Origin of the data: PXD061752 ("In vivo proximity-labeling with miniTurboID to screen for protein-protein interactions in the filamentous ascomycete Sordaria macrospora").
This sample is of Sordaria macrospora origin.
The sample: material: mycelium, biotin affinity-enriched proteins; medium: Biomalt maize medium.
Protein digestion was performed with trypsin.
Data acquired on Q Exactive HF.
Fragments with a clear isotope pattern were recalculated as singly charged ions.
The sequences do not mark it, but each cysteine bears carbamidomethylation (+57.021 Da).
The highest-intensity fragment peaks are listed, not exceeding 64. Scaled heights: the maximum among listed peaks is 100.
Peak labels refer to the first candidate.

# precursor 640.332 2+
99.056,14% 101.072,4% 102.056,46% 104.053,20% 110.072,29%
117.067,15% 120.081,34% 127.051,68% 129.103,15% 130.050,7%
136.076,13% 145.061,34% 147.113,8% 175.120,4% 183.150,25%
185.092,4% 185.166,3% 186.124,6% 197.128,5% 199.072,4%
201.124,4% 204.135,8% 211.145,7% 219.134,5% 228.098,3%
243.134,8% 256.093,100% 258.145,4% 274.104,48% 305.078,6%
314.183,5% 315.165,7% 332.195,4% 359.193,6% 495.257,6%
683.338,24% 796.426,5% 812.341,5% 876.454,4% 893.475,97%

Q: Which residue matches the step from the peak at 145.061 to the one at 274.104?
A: The step is 129.043; glutamate (E) has residue mass 129.043 and matches it.

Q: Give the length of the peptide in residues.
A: It has 12 residues.

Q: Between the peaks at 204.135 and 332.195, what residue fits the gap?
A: The peaks are 128.060 apart, matching glutamine (Q) with residue mass 128.059.

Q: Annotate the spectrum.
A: 147.113 = y1+, 204.135 = y2+, 332.195 = y3+, 495.257 = y4+, 683.338 = y6+, 796.426 = y7+, 893.475 = y8+, 145.061 = b2+, 274.104 = b3+, 129.103 = y1-H2O+, 186.124 = y2-H2O+, 314.183 = y3-H2O+, 315.165 = y3-NH3+, 876.454 = y8-NH3+, 127.051 = b2-H2O+, 256.093 = b3-H2O+, 117.067 = a2+, 183.150 = int. LP-CO, 201.124 = int. LS, 211.145 = int. LP, 243.134 = int. EL, 101.072 = Q immonium, 102.056 = E immonium, 136.076 = Y immonium

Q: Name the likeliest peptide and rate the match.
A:
1. GSELPLSTYQGK, probability 0.99